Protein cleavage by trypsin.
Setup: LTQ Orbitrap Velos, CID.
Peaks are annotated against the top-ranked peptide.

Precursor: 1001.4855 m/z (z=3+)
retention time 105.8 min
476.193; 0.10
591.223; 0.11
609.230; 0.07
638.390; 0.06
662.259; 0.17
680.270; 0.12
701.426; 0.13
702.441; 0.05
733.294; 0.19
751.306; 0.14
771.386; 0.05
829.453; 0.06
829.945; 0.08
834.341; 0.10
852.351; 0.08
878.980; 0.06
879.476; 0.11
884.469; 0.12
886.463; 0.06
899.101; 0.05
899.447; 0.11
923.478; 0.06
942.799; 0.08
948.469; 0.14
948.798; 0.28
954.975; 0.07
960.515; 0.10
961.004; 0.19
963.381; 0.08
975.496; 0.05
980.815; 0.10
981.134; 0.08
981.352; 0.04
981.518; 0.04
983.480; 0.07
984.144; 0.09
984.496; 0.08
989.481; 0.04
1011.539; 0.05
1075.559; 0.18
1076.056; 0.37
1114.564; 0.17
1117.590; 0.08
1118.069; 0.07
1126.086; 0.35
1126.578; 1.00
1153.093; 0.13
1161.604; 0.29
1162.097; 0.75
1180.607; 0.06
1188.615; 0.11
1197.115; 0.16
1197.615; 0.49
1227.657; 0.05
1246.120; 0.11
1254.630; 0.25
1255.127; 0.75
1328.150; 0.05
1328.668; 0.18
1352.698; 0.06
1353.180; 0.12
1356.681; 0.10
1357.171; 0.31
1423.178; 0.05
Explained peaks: b5-H2O = 476.193; b6-H2O = 591.223; b6 = 609.230; b7-H2O = 662.259; b7 = 680.270; y6 = 701.426; b8-H2O = 733.294; b8 = 751.306; y15²⁺ = 829.945; b9-H2O = 834.341; b9 = 852.351; y16²⁺ = 879.476; y26³⁺ = 948.798; y17²⁺ = 961.004; b10-H2O = 963.381; y18²⁺ = 1011.539; y19²⁺ = 1076.056; y20-NH3²⁺ = 1118.069; y20²⁺ = 1126.578; y21-H2O²⁺ = 1153.093; y21²⁺ = 1162.097; y22-H2O²⁺ = 1188.615; y22²⁺ = 1197.615; y23-H2O²⁺ = 1246.120; y23²⁺ = 1255.127; y24²⁺ = 1328.668; y25²⁺ = 1357.171
Interpretation: GTMGFDAATETYVDMIQ[Deamidated]AGIIDPTKVTR
Estimated confidence: 75%
Precursor neutral mass: 3001.435 Da